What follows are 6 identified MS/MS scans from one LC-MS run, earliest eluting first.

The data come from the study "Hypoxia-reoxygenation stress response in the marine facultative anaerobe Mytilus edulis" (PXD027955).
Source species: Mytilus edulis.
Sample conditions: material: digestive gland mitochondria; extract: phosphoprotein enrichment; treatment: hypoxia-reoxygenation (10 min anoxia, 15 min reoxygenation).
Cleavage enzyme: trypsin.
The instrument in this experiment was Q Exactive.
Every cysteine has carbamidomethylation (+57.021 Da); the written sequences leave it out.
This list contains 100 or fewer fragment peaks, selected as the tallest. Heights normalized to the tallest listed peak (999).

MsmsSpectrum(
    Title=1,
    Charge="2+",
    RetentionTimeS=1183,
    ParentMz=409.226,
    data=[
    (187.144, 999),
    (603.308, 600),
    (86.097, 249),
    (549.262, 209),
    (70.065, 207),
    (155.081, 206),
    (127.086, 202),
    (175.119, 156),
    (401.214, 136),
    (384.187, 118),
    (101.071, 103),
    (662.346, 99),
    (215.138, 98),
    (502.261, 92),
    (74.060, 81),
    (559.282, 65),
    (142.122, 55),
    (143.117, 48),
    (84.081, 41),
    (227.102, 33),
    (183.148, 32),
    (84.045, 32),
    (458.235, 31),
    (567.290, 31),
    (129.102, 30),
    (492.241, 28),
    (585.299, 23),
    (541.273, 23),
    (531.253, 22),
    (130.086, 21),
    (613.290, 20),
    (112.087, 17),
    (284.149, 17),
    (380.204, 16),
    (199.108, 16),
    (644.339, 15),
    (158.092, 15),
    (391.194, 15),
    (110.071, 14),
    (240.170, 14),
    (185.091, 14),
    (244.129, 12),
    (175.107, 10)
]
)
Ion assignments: y1 (175.119) | y3 (401.214) | y4 (502.261) | y5 (603.308) | b2 (215.138) | y1-17 (158.092) | y3-17 (384.187) | y5-18 (585.299) | a1 (74.060) | a2 (187.144) | TP internal (199.108) | PE internal (227.102) | Imm-P (70.065) | Imm-E-18 (84.045) | Imm-L/I (86.097) | Imm-R-17 (112.087)
Best candidate: TITTPER
Chance of being right: 99%
Lower-ranked matches: none found
Calculated mass: 816.4341 Da
Bonds covered: 4 of 6
Measured neutral mass: 816.437 Da

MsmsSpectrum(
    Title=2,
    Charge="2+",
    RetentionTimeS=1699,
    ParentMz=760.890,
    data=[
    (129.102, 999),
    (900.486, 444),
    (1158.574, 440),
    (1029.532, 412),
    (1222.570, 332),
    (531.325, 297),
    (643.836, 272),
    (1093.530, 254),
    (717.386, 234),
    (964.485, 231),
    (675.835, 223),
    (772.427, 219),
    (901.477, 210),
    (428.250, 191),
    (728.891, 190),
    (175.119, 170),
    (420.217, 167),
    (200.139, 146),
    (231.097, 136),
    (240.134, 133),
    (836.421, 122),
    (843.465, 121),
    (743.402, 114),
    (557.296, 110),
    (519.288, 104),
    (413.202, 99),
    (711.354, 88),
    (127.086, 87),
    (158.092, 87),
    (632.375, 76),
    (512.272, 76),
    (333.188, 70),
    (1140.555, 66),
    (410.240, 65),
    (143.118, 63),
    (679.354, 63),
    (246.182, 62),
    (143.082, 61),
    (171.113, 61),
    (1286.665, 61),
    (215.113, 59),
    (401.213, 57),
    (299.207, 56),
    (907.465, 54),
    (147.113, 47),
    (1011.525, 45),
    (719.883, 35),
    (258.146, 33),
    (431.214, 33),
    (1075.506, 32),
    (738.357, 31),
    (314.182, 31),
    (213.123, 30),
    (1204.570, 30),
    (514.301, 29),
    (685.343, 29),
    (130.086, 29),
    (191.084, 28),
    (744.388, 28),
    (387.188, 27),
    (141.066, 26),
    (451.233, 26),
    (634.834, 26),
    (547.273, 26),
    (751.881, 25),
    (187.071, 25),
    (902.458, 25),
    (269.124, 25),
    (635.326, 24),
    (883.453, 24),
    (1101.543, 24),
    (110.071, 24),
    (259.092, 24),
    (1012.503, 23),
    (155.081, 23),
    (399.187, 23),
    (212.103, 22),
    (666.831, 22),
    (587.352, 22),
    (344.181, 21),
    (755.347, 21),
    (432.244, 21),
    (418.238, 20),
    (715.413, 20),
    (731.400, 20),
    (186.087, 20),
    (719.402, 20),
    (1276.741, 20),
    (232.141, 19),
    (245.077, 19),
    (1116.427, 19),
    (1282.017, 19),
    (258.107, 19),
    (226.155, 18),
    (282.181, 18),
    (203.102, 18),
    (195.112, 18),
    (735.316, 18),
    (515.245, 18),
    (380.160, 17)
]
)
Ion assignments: y1 (175.119) | y3 (333.188) | y4 (420.217) | y5 (519.288) | y6 (632.375) | y8 (836.421) | y9 (907.465) | y10 (964.485) | y11 (1093.530) | y11(2+) (547.273) | y12 (1222.570) | y13(2+) (675.835) | y14(2+) (711.354) | b2 (171.113) | b3 (299.207) | b4 (428.250) | b5 (557.296) | b7 (685.343) | y1-17 (158.092) | y7-64 (715.413) | y8-64 (772.427) | y9-64 (843.465) | y10-64 (900.486) | y11-64 (1029.532) | y12-64 (1158.574) | y12-18 (1204.570) | y13-64 (1286.665) | y13-64(2+) (643.836) | y13-18(2+) (666.831) | y14-64(2+) (679.354) | b3-17 (282.181) | b4-18 (410.240) | a2 (143.118) | precursor-64(2+) (728.891) | precursor-18(2+) (751.881) | GAG internal (186.087) | EGA internal (258.107) | KEE internal (387.188)
Best candidate: VAKEEGAGM(ox)IVSGTR
Chance of being right: 99%
Lower-ranked matches: none found
Calculated mass: 1519.7664 Da
Bonds covered: 12 of 14
Measured neutral mass: 1519.765 Da

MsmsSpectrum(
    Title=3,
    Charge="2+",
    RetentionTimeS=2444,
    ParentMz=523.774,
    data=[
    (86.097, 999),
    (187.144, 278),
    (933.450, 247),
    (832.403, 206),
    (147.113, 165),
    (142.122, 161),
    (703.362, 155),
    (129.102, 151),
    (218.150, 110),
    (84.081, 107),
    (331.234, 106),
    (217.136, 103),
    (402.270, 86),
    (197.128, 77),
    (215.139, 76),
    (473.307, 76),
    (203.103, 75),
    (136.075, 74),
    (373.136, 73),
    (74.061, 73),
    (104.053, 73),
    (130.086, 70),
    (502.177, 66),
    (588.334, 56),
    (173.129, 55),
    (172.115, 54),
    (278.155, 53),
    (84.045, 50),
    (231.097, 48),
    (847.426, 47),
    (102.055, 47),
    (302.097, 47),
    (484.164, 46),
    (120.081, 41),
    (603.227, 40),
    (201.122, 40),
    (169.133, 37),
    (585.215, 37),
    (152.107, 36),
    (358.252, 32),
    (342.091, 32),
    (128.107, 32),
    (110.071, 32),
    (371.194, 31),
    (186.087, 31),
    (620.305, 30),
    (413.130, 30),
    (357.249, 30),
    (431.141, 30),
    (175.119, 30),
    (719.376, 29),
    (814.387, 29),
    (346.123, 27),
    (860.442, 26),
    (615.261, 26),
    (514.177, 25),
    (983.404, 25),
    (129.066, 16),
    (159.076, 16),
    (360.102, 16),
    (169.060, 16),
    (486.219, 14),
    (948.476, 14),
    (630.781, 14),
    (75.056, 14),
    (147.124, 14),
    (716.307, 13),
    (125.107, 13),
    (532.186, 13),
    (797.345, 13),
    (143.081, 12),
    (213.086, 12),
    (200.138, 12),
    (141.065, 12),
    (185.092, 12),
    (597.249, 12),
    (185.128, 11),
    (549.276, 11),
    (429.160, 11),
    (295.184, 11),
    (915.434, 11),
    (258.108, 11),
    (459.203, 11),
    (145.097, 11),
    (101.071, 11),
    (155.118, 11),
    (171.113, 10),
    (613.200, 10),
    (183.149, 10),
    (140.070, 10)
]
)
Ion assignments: y1 (147.113) | y2 (218.150) | y3 (331.234) | y4 (402.270) | y5 (473.307) | y6 (588.334) | y7 (703.362) | y8 (832.403) | y9 (933.450) | b2 (215.139) | b4 (459.203) | b7 (716.307) | y1-18 (129.102) | y1-17 (130.086) | y2-18 (200.138) | y2-17 (201.122) | y8-18 (814.387) | y9-18 (915.434) | b2-18 (197.128) | a2 (187.144) | AA internal (143.081) | AL internal (185.128) | TE-28 internal (203.103) | TE-18 internal (213.086) | TE internal (231.097) | DAA internal (258.108) | DDA internal (302.097) | EDD-18 internal (342.091) | TED internal (346.123) | EDD internal (360.102) | DAAL internal (371.194) | DDAA internal (373.136) | EDDA internal (431.141) | Imm-T (74.061) | Imm-E-18 (84.045) | Imm-K-17 (84.081) | Imm-L/I (86.097) | Imm-E (102.055)
Best candidate: ITEDDAALAK
Chance of being right: 99%
Lower-ranked matches: none found
Calculated mass: 1045.5292 Da
Bonds covered: 9 of 9
Measured neutral mass: 1045.533 Da

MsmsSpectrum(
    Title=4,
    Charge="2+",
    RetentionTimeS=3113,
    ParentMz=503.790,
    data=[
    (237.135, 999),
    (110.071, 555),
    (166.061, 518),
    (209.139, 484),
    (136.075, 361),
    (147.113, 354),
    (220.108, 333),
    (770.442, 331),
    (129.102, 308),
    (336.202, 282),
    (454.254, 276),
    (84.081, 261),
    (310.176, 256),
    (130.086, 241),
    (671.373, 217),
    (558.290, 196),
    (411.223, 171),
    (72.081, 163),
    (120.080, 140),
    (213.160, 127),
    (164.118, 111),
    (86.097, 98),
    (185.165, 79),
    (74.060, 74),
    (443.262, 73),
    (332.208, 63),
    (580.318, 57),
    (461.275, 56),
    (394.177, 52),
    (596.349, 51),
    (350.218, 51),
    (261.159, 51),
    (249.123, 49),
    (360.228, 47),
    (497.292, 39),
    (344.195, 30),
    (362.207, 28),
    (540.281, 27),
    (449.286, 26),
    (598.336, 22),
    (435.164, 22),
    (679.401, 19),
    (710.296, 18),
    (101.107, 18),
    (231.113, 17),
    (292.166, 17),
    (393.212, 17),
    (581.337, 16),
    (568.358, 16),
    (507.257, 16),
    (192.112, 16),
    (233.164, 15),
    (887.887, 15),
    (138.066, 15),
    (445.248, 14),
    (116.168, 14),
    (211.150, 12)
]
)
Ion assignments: y1 (147.113) | y2 (310.176) | y3 (411.223) | y4 (558.290) | y5 (671.373) | y6 (770.442) | y7(2+) (454.254) | b2 (237.135) | b3 (336.202) | b4 (449.286) | b5 (596.349) | y1-18 (129.102) | y1-17 (130.086) | y2-18 (292.166) | y3-18 (393.212) | y4-18 (540.281) | y7-18(2+) (445.248) | a2 (209.139) | a5 (568.358) | VI-28 internal (185.165) | VI internal (213.160) | FT-18 internal (231.113) | IF-28 internal (233.164) | FT internal (249.123) | IF internal (261.159) | IFT-18 internal (344.195) | HVI internal (350.218) | VIF internal (360.228) | IFT internal (362.207) | VIFT internal (461.275) | Imm-V (72.081) | Imm-T (74.060) | Imm-K-17 (84.081) | Imm-L/I (86.097) | Imm-K (101.107) | Imm-H (110.071) | Imm-F (120.080) | Imm-Y (136.075)
Best candidate: VHVIFTYK
Chance of being right: 99%
Lower-ranked matches: none found
Calculated mass: 1005.5648 Da
Bonds covered: 7 of 7
Measured neutral mass: 1005.565 Da

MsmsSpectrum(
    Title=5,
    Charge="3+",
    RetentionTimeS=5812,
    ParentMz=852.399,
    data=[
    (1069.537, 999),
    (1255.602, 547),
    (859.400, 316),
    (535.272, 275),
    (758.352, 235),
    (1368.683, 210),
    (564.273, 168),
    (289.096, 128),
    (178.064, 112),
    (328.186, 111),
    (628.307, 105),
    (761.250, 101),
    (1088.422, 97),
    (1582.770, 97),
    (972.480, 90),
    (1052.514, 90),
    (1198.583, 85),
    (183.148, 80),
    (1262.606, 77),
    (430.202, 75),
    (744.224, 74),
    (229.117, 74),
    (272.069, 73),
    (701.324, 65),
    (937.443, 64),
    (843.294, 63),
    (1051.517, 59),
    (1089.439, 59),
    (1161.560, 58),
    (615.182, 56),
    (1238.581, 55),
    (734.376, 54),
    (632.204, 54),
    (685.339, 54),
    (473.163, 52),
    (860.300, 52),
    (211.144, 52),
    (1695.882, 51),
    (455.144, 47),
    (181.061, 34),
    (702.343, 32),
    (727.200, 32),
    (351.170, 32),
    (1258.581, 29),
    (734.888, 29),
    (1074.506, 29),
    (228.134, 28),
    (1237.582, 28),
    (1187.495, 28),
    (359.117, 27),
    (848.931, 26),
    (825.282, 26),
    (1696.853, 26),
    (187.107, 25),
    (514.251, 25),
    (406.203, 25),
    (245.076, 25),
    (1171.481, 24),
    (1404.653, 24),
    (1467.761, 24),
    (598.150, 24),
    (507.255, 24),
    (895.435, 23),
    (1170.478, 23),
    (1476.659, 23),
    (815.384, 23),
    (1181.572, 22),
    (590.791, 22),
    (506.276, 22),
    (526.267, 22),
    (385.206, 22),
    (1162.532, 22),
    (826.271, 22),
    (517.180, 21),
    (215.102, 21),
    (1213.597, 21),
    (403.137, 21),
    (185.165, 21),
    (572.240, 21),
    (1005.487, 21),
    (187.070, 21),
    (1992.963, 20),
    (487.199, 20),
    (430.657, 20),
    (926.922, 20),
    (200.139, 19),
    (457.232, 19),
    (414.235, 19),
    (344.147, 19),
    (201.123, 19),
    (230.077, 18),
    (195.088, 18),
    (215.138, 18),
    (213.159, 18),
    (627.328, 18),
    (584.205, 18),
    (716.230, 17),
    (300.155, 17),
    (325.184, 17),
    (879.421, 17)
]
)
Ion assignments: y4 (406.203) | y5 (507.255) | y6 (564.273) | y7 (701.324) | y7(2+) (351.170) | y8 (758.352) | y9 (859.400) | y9(2+) (430.202) | y10 (972.480) | y11 (1069.537) | y11(2+) (535.272) | y12 (1198.583) | y13 (1255.602) | y13(2+) (628.307) | y14 (1368.683) | y15 (1467.761) | y15(2+) (734.376) | y16 (1582.770) | y17 (1695.882) | b2 (289.096) | b3 (403.137) | b4 (517.180) | b5 (632.204) | b6 (761.250) | b9 (1088.422) | b10 (1187.495) | y11-18 (1051.517) | y11-17 (1052.514) | y11-18(2+) (526.267) | y12-18(2+) (590.791) | y13-18 (1237.582) | y13-17 (1238.581) | b2-17 (272.069) | b5-17 (615.182) | b6-17 (744.224) | b7-17 (843.294) | b10-17 (1170.478) | PI-28 internal (183.148) | VL-28 internal (185.165) | GE internal (187.070) | DV-28 internal (187.107) | GH internal (195.088) | EV-28 internal (201.123) | PI internal (211.144) | VL internal (213.159) | DV internal (215.102) | IT internal (215.138) | EV internal (229.117) | ND internal (230.077) | DE internal (245.076) | LGE internal (300.155) | VLD internal (328.186) | DEV internal (344.147) | NDE internal (359.117) | DVLG internal (385.206) | DEVL internal (457.232) | NNDE internal (473.163) | b10-17 M+1 (1171.481)
Best candidate: CQNNDEVLDVLGEPITGHGTSGSR
Chance of being right: 99%
Lower-ranked matches: none found
Calculated mass: 2554.1718 Da
Bonds covered: 19 of 23
Measured neutral mass: 2554.175 Da

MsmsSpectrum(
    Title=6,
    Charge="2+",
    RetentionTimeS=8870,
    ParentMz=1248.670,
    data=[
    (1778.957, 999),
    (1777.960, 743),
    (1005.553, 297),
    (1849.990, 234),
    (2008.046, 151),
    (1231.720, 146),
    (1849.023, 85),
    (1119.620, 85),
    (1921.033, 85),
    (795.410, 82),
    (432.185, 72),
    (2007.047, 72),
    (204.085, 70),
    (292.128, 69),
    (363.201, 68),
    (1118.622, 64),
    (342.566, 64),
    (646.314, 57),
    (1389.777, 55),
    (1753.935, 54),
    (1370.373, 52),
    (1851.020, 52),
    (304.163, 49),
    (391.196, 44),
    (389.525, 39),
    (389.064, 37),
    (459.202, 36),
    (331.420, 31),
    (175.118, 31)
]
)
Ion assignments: y1 (175.118) | y6 (795.410) | y8 (1005.553) | y9 (1118.622) | y10 (1231.720) | y12 (1389.777) | y16 (1777.960) | y17 (1849.023) | y19 (2007.047) | b3 (292.128) | b4 (391.196) | a4 (363.201) | FGV internal (304.163) | y9 M+1 (1119.620) | y16 M+1 (1778.957) | y19 M+1 (2008.046)
Best candidate: SFGVVSAAPFGSSAILPISWAYIR
Chance of being right: 90%
Lower-ranked matches: none found
Calculated mass: 2495.3213 Da
Bonds covered: 11 of 23
Measured neutral mass: 2495.325 Da